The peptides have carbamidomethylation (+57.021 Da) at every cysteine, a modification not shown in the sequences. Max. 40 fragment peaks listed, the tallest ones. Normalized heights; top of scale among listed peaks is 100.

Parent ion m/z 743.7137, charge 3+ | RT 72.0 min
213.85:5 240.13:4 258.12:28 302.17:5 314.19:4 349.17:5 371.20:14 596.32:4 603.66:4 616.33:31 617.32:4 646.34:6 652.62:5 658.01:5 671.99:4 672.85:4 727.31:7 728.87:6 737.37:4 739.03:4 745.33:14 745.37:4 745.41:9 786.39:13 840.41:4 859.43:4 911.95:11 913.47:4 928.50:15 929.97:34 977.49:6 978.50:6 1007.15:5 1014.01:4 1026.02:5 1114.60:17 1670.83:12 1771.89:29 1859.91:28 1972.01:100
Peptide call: AWISTVDNIDWPSKPGLSDK
Conf.: almost certain, 99%
Modified residues: none | Elemental formula: C101H153N25O32 | Theoretical neutral mass: 2228.1113 Da | Explained intensity: 67% | Bond coverage: 10 of 19 | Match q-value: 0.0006 | Measured neutral mass: 2228.119 Da | Peptide ends: one end was not made by the enzyme | Residues whose order the peaks leave open: A1-W2, N8-D10, P12-K14, P15-L17, S18-K20
Marked peaks:
* 258.12 = b2
* 302.17 = IST internal
* 349.17 = y3
* 371.20 = b3
* 616.33 = y6
* 658.01 = y18+++
* 728.87 = y13++
* 786.39 = y14++
* 928.50 = y9
* 929.97 = y17++
* 977.49 = y18-H2O++
* 1114.60 = y10
* 1670.83 = y15
* 1771.89 = y16
* 1972.01 = y18

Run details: The analysed material came from Flavobacterium johnsoniae. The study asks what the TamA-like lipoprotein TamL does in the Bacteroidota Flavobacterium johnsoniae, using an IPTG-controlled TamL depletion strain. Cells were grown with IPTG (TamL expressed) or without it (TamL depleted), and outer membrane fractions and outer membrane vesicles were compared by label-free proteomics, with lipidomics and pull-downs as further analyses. The sample: medium: CYE medium. Digestion enzyme: trypsin. What were the spectra measured on? timsTOF Pro.